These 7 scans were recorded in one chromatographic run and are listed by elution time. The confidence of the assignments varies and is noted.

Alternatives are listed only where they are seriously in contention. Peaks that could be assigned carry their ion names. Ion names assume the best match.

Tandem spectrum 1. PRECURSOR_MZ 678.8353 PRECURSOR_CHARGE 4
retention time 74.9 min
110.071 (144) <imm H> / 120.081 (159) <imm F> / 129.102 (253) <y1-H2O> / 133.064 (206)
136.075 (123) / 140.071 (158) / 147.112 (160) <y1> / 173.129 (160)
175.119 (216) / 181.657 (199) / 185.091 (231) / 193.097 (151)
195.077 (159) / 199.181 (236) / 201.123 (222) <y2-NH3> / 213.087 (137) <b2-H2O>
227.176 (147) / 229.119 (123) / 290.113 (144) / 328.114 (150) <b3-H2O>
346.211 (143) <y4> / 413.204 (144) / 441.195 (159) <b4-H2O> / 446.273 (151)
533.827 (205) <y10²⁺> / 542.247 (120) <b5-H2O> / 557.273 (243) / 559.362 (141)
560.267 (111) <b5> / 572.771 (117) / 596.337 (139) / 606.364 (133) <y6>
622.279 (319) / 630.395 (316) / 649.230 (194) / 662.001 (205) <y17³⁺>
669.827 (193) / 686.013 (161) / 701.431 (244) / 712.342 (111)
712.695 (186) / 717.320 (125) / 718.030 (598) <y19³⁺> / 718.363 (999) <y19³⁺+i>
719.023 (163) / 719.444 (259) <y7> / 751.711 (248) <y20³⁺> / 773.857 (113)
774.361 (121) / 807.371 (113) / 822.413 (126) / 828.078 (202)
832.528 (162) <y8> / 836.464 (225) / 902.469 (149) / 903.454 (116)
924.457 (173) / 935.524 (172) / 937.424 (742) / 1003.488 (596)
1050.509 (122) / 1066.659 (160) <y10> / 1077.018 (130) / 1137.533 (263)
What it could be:
1. ETDLTPAHC[Carbamidomethyl]HMHTNPHLLIFGAAK as its M+1 isotope | 85%
2. none of these | 15%

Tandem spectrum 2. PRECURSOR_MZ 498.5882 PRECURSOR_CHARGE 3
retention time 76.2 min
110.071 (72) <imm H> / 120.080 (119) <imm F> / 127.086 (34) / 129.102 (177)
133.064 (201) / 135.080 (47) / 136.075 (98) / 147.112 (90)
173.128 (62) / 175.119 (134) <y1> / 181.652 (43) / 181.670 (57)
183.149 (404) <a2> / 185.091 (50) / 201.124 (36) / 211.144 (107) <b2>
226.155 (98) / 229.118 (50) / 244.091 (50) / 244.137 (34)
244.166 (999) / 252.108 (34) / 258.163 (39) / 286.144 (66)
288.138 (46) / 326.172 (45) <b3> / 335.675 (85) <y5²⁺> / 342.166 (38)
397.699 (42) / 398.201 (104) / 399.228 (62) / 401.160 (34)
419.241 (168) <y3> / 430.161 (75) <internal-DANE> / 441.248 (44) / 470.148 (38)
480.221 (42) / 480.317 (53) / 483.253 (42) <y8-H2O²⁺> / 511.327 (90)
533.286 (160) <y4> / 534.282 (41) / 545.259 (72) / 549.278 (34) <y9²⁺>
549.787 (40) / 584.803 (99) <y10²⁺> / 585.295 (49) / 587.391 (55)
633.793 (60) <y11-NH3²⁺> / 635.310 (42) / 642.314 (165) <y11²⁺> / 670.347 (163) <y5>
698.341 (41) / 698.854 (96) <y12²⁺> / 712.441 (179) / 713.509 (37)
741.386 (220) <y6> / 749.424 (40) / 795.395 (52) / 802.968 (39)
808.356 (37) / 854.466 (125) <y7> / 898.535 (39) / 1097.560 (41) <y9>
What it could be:
1. PIDANELAHNPFR | 99%

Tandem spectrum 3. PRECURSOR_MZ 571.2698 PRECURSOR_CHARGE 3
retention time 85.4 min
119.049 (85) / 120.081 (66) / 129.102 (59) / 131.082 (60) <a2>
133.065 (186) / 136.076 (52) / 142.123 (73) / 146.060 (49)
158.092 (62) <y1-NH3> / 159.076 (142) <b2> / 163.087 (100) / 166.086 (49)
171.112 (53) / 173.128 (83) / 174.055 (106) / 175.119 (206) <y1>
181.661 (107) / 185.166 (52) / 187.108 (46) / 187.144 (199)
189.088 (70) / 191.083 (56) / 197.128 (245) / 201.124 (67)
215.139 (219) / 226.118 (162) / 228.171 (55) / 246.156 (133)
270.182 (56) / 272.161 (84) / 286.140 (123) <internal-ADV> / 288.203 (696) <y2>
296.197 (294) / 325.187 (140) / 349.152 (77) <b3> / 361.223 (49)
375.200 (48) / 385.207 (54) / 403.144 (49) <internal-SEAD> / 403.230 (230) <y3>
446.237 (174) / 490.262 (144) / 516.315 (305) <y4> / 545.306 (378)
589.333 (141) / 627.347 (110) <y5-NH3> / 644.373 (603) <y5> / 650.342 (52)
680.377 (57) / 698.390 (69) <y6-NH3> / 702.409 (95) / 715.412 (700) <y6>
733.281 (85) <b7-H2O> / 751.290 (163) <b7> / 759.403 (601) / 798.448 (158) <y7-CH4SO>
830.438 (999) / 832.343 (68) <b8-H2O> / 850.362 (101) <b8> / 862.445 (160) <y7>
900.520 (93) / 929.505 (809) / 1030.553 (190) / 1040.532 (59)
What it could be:
1. TGW[Trp->Kynurenin]SEADVM[Oxidation]AQIDLR | 90%

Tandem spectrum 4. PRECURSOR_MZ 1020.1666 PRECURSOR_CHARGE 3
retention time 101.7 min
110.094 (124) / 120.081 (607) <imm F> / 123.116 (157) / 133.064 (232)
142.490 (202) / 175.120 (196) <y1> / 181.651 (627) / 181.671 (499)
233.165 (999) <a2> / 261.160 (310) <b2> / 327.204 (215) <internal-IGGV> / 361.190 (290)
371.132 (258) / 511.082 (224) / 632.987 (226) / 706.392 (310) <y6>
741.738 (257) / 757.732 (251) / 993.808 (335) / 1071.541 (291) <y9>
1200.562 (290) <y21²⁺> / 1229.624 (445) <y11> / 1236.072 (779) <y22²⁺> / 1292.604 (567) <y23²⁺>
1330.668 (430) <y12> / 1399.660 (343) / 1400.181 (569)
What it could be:
1. FIGGVLAC[Carbamidomethyl]C[Carbamidomethyl]GLAEHELTGTTTYYGLTPR as its M+1 isotope | 90%

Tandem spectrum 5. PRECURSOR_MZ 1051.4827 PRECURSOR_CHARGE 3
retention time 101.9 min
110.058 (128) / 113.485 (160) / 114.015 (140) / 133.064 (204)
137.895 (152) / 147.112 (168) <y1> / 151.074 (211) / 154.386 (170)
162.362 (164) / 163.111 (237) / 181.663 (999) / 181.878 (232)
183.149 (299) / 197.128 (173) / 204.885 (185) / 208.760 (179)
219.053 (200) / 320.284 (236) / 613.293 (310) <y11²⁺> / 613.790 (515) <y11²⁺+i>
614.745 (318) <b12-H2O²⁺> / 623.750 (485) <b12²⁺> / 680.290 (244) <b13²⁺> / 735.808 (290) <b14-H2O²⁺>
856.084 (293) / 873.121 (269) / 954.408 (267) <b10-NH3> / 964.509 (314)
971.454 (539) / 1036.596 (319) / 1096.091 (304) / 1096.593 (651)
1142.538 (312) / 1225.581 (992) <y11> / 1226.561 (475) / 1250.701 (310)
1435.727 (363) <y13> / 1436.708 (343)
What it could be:
1. QSGGHGQYGVC[Carbamidomethyl]DIEVEPLPEGSGFEFLDK as its M+1 isotope | 60%
2. none of these | 40%

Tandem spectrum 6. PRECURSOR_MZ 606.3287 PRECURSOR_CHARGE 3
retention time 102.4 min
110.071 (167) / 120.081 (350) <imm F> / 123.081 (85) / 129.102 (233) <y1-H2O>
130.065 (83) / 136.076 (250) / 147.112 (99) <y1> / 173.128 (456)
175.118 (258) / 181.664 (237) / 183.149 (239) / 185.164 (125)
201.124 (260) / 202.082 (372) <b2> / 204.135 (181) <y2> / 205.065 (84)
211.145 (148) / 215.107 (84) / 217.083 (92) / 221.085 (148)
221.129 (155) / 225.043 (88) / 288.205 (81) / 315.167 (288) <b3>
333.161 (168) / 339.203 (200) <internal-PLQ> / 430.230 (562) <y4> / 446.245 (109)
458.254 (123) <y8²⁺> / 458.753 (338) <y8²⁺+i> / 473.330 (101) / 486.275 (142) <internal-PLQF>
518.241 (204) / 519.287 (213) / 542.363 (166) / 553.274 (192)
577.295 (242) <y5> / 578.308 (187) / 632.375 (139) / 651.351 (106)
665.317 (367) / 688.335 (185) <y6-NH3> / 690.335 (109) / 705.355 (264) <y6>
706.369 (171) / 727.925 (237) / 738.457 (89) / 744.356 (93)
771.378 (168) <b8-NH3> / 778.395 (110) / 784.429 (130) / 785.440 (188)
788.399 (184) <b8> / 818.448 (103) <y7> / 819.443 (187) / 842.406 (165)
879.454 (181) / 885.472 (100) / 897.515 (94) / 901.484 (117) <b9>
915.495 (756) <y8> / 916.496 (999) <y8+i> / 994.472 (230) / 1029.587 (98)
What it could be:
1. SNLIGM[Oxidation]GVIPLQFPEGK as its M+1 isotope | 99%

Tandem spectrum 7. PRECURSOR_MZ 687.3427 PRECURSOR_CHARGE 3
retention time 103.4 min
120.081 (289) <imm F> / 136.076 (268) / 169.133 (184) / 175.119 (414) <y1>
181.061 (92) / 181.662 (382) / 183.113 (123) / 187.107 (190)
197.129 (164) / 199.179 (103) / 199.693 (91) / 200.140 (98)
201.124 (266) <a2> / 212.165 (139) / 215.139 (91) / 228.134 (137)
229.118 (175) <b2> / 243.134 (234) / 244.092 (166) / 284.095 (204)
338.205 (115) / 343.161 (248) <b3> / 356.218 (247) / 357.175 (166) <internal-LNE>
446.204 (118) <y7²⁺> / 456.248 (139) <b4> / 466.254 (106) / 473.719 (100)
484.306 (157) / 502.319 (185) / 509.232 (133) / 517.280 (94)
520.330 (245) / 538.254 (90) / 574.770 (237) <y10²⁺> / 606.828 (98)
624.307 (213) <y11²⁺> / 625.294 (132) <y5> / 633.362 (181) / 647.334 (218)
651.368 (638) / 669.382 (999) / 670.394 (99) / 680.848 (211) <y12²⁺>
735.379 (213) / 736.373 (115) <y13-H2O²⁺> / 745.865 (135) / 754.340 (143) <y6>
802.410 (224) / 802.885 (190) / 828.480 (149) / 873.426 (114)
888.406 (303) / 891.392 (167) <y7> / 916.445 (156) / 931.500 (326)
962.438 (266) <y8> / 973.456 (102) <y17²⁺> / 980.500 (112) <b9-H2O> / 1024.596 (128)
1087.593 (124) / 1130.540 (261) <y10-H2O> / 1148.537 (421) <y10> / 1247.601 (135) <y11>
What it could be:
1. LDNLNELVSVAHEFSTDR as its M+1 isotope | 98%

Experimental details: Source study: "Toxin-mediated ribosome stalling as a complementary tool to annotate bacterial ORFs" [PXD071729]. The origin of the sample is Mycobacterium tuberculosis H37Rv. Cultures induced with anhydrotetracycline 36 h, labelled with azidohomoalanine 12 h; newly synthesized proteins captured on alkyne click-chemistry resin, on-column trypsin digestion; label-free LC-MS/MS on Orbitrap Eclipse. enzyme=trypsin. Data were collected on Orbitrap Eclipse.